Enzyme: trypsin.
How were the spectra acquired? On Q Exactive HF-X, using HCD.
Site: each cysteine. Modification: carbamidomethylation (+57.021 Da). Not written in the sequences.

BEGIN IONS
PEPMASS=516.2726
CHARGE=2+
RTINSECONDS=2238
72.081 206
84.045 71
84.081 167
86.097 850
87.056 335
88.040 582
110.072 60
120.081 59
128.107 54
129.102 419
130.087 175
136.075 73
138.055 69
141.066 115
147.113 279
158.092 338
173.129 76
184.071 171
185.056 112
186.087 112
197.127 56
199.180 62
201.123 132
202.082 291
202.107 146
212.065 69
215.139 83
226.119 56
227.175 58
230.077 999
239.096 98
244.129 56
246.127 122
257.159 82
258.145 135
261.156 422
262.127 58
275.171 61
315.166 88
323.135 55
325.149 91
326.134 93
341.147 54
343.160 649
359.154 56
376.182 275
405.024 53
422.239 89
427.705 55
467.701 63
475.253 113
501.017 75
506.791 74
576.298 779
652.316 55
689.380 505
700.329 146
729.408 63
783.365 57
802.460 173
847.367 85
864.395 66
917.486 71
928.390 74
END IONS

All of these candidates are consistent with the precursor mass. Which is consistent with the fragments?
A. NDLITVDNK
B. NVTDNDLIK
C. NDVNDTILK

Chosen: A (NDLITVDNK). b and y ions with a match: 10 for A, 3 for B and 4 for C.

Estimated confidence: 0.99
Fragment annotation:
imm(V)	72.081
imm(K-NH3)	84.081
imm(L/I)	86.097
a1	87.056
imm(D)	88.040
y1-H2O	129.102
y1-NH3	130.087
y1	147.113
internal-TV-CO	173.129
internal-IT-H2O	197.127
internal-LI-CO	199.180
internal-TV	201.123
a2	202.082
b2-H2O	212.065
internal-IT	215.139
internal-LI	227.175
b2	230.077
y2-NH3	244.129
y2	261.156
a3	315.166
b3-H2O	325.149
b3-NH3	326.134
b3	343.160
y3-NH3	359.154
y3	376.182
y4	475.253
y5	576.298
y6	689.380
y7	802.460
y8	917.486